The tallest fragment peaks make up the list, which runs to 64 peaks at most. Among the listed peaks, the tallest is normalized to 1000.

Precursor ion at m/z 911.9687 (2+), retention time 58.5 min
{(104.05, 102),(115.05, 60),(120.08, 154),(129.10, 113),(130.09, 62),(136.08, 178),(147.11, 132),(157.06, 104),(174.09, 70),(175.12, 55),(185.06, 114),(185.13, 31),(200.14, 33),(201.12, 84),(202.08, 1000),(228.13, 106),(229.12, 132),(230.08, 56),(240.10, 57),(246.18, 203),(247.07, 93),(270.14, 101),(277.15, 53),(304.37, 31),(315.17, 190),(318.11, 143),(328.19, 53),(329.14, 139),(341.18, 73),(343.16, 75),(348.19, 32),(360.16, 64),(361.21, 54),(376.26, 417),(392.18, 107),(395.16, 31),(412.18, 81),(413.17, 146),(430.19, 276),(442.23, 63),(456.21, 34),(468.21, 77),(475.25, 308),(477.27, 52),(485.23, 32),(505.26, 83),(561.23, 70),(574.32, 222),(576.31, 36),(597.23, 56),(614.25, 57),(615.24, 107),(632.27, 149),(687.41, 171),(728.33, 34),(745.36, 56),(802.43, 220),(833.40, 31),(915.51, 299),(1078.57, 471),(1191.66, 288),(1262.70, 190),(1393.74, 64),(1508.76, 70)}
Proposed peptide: SNLDMALYIDIVNDVK
Est. probability: 99%
Next best: none found
Molecular formula: C80H131N19O27S; Bonds covered: 14 of 15; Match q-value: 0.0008; Source protein: Phosphoribulokinase (PCOR1329_LOCUS57374, A0ABN9VHB7); Measured neutral mass: 1821.923 Da; Order taken from the database: S1-N2
Ion assignments: 202.08 b2, 1078.57 y9, 475.25 y4, 915.51 y8, 1191.66 y10, 430.19 b4, 574.32 y5, 802.43 y7, 246.18 y2, 1262.70 y11, 315.17 b3, 136.08 imm(Y), 687.41 y6, 632.27 b6, 413.17 b4-17, 318.11 int. DMA, 329.14 int. VND, 147.11 y1, 229.12 int. LD, 185.06 b2-17, 129.10 y1-18, 615.24 b6-17, 392.18 int. YID, 228.13 int. NL, 104.05 imm(M), 247.07 int. DM, 201.12 int. LD-28, 505.26 int. LYID, 412.18 b4-18, 343.16 int. NLD, 1508.76 y13, 174.09 a2, 561.23 b5, 360.16 int. LDM, 1393.74 y12, 442.23 int. DIVN, 130.09 y1-17, 745.36 b7, 230.08 int. ND, 361.21 y3, 328.19 int. DIV, 277.15 int. LY, 728.33 b7-17, 200.14 int. NL-28, 348.19 int. ALY, 185.13 int. AL

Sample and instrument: Organism(s): Prorocentrum donghaiense. Proteins were proteolysed with trypsin. Instrument: Q Exactive HF (fragmentation by HCD).